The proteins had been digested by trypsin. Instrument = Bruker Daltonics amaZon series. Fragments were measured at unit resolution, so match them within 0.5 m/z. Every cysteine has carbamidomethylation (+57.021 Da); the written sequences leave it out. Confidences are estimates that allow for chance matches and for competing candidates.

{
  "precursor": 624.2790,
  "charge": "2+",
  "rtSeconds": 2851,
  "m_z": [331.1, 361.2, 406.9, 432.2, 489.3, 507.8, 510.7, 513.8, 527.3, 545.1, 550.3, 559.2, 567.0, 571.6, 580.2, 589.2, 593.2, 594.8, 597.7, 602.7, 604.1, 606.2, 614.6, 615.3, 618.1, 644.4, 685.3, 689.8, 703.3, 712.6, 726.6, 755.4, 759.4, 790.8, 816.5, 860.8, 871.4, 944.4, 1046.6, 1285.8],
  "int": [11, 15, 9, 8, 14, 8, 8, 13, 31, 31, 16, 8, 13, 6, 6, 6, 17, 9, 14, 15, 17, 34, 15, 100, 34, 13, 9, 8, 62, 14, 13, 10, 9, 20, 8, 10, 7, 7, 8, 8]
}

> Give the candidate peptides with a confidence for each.
- DNTTIVDGAGER	0.99

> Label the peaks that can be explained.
[(331.1, "b3"), (361.2, "y3"), (432.2, "b4 or y4"), (489.3, "y5"), (527.3, "b5-H2O"), (545.1, "b5"), (567.0, "y11++"), (604.1, "y6"), (615.3, "prec-H2O++"), (644.4, "b6"), (685.3, "y7-H2O"), (703.3, "y7"), (759.4, "b7"), (944.4, "b10")]

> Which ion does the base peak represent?
Identity of m/z 615.3: prec-H2O++ - the whole peptide after loss of water.

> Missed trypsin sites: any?
Count: 0.

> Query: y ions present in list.
y3, y5, y6, y7 and y11.

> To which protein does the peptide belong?
Chaperonin GroEL (groL, A0A975BVW0), residues 327 to 338.